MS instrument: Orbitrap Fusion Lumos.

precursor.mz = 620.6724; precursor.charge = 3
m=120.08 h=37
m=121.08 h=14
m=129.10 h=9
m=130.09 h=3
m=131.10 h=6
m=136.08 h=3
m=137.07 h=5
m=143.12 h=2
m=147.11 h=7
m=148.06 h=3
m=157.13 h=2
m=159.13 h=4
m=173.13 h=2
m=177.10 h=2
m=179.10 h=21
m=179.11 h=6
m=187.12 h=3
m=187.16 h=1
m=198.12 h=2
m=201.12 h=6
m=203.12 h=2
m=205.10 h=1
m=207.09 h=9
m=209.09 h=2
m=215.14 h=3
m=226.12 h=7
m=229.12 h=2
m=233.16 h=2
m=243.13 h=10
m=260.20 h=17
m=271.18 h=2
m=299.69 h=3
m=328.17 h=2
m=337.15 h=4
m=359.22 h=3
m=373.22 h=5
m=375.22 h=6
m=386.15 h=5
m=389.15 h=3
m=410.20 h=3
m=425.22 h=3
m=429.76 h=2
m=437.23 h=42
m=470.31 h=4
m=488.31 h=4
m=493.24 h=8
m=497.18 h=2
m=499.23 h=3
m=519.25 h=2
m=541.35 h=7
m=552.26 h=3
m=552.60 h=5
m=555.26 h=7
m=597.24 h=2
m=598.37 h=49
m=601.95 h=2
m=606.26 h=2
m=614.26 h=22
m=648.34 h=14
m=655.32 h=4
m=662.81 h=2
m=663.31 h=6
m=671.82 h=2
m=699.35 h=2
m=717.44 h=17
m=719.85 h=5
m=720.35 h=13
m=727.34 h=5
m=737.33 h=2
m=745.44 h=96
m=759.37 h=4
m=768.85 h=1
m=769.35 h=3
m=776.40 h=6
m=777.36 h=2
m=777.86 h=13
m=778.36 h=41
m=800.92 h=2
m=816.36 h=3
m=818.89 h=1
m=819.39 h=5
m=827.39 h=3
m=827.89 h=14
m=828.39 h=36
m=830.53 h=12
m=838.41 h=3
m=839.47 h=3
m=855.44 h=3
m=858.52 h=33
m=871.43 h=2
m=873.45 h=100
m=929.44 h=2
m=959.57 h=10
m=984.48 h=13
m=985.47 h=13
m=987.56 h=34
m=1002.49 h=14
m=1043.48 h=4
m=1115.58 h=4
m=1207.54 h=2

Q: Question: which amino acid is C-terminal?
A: K, that is, lysine.

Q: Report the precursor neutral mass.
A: 1858.995 Da, found by subtracting 1.00728 from the m/z and multiplying the difference by 3.

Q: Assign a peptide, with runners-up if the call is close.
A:
1. RVTLAGFLEPQC[+57.0215]LDLK (99%)

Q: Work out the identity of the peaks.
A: 873.45 (y_7), 745.44 (b_7), 598.37 (b_6), 437.23 (y_7++), 120.08 (b_2-NH3++), 987.56 (b_9), 858.52 (b_8), 614.26 (PQC[+57.0215]LD internal), 260.20 (y_2), 717.44 (a_7), 648.34 (y_5), 1002.49 (y_8), 985.47 (y_8-NH3), 984.48 (y_8-H2O), 830.53 (a_8), 959.57 (a_9), 243.13 (LE internal), 129.10 (y_1-H2O), 493.24 (y_8-NH3++), 147.11 (y_1), 226.12 (PQ internal), 541.35 (b_5), 776.40 (y_6), 375.22 (y_3), 201.12 (VT internal), 386.15 (PQC[+57.0215] internal), 727.34 (PQC[+57.0215]LDL internal), 373.22 (b_7++), 759.37 (y_6-NH3), 470.31 (b_4), 488.31 (y_4), 1115.58 (y_9), 389.15 (C[+57.0215]LD internal), 215.14 (TL internal), 130.09 (y_1-NH3), 499.23 (PQC[+57.0215]L internal), 299.69 (b_6++), 855.44 (y_7-H2O), 229.12 (LD internal), 173.13 (VT-CO internal), 271.18 (b_5++), 177.10 (GF-CO internal), 429.76 (b_8++), 198.12 (PQ-CO internal), 800.92 (b_14++), 205.10 (GF internal)

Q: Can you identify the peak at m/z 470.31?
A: The peak at m/z 470.31 comes from b_4, that is, the first 4 residues (RVTL), charge 1+.

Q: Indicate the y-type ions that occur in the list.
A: y1, y2, y3, y4, y5, y6, y7, y8 and y9.